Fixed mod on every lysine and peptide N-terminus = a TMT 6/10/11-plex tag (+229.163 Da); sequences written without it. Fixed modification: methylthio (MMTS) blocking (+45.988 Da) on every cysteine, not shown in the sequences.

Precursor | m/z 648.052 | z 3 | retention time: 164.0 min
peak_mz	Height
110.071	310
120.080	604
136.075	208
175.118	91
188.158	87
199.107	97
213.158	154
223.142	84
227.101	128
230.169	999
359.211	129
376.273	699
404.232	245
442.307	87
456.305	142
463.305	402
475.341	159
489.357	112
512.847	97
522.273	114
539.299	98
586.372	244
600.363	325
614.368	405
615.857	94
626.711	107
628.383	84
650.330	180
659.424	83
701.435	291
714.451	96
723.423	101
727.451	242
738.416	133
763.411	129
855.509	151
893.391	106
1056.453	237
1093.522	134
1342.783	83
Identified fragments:
m/z 376.273: y1
m/z 463.305: y2
m/z 600.363: y3
m/z 404.232: b2
m/z 614.368: b4
m/z 727.451: b5
m/z 855.509: b6
m/z 1342.783: b10
m/z 586.372: a4
m/z 110.071: H immonium
m/z 120.080: F immonium
m/z 230.169: tag ion
Top candidate: SSPLIQFNLLHSK - 0.99
Molecular formula: C84[13C]8H150N20[15N]2O23; Calculated mass: 1941.1453 Da; Bonds covered: 7 of 12; Measured neutral mass: 1941.134 Da; Order not fixed by the main ion series: S1-S2, P3-L4, F7-L10

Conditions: Organisms in this study: Mus musculus and Rattus norvegicus. Peptides were generated by digestion with trypsin. Acquisition instrument: Q Exactive HF.